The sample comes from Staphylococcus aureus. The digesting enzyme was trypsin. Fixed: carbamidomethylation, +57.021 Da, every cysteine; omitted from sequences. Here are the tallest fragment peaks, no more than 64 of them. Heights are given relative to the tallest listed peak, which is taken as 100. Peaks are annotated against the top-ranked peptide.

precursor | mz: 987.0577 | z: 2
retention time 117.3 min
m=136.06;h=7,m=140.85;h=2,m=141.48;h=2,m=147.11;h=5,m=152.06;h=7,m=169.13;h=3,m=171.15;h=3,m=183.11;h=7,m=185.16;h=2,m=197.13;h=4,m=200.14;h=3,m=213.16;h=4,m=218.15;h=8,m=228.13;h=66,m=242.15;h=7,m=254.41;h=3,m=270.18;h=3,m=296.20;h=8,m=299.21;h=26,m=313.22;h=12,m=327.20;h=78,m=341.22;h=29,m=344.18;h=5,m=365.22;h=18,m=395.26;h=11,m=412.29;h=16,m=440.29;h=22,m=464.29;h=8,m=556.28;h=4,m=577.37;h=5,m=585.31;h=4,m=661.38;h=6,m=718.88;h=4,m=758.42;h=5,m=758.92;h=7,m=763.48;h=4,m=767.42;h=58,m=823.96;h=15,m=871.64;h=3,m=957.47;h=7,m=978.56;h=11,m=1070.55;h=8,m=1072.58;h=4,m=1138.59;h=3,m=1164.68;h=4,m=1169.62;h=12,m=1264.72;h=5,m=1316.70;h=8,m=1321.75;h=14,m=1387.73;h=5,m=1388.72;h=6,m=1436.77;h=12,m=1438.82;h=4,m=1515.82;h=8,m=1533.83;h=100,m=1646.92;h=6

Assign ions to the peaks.
y1 +K 147.11; y2 +A 218.15; y3 +F 365.22; y4 +V 464.29; y5 +L 577.37; y7 +SV 763.48; y9 +SQ 978.56; y12 +TGK 1264.72; y13 +G 1321.75; y13++ 661.38; y14 +N(deam) 1436.77; y14++ 718.88; y15 +P 1533.83; y15++ 767.42; y16 +L 1646.92; y16++ 823.96; b3 +GAV 228.13; b4 +V 327.20; b5 +L 440.29; y15-H2O 1515.82; y15-H2O++ 758.42; a3 200.14; a4 299.21; a5 412.29; int VL-CO 185.16; int VL 213.16; int AVV 270.18; y15-H2O++ isotope 758.92

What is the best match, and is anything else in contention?
  GAVVLPN(deam)GTGKSQSVLVFAK	0.99